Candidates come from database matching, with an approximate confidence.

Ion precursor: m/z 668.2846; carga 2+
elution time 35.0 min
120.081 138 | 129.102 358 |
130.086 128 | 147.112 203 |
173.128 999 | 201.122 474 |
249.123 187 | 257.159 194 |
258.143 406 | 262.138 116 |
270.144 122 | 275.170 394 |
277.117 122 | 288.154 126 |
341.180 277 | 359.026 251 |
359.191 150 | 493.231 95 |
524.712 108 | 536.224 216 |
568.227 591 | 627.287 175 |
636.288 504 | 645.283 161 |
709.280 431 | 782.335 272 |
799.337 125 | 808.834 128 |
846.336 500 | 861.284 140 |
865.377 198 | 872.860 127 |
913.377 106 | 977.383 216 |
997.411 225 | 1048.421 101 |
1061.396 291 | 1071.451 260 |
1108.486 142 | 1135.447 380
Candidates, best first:
1. TVSAMHGDM[Oxidation]DQK [99%]
Mods: oxidation on M9; Formula: C52H86N16O21S2; Monoisotopic mass: 1334.5595 Da; Error: -3.6 ppm; Matched intensity: 82%; Organism: Homo sapiens
Annotation: 147.11 is y1 | 275.17 is y2 | 709.28 is y6 | 846.34 is y7 | 977.38 is y8 | 1048.42 is y9 | 524.71 is y9(2+) | 1135.45 is y10 | 568.23 is y10(2+) | 201.12 is b2 | 288.15 is b3 | 359.19 is b4 | 627.29 is b6 | 799.34 is b8 | 1061.40 is b10 | 129.10 is y1-18 | 130.09 is y1-17 | 257.16 is y2-18 | 258.14 is y2-17 | 645.28 is y6-64 | 782.34 is y7-64 | 913.38 is y8-64 | 1071.45 is y10-64 | 536.22 is y10-64(2+) | 270.14 is b3-18 | 341.18 is b4-18 | 173.13 is a2 | 636.29 is precursor-64(2+)

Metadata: The sample derives from Homo sapiens. Fragmented using HCD.